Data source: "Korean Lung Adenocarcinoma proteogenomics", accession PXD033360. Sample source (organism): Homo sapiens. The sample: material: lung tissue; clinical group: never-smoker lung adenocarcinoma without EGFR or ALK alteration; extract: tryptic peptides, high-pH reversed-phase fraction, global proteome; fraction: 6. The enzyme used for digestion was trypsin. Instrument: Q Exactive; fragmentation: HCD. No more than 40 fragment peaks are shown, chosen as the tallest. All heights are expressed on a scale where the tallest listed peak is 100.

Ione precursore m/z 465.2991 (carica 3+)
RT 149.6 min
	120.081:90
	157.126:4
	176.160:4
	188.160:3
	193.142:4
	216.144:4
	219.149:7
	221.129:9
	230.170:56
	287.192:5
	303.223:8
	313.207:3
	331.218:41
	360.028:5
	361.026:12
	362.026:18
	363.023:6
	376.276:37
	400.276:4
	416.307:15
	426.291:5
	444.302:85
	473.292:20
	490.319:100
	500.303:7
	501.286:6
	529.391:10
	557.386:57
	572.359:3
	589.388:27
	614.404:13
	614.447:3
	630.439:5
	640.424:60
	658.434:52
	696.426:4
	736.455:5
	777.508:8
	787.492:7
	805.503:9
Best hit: (+229.16)-TLITFVNK(+229.16)
Confidence: secure
Elemental formula: C60[13C]8H114N12[15N]2O16; Calculated mass: 1392.8746 Da; Precursor mass error: +0.6 ppm; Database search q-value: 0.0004; Taxon: Homo sapiens; Order not fixed by the main ion series: none
Peak assignments: y1+ +K(+229.16) (376.276), y2+ +N (490.319), y3+ +V (589.388), y4+ +F (736.455), b1+ +(+229.16)-T (331.218), b2+ +L (444.302), b3+ +I (557.386), b4+ +T (658.434), b5+ +F (805.503), y2-NH3+ (473.292), y3-NH3+ (572.359), b2-H2O+ (426.291), b4-H2O+ (640.424), b5-H2O+ (787.492), a1+ (303.223), a2+ (416.307), a3+ (529.391), a4+ (630.439), a5+ (777.508), immonium F (120.081), intact tag (230.170)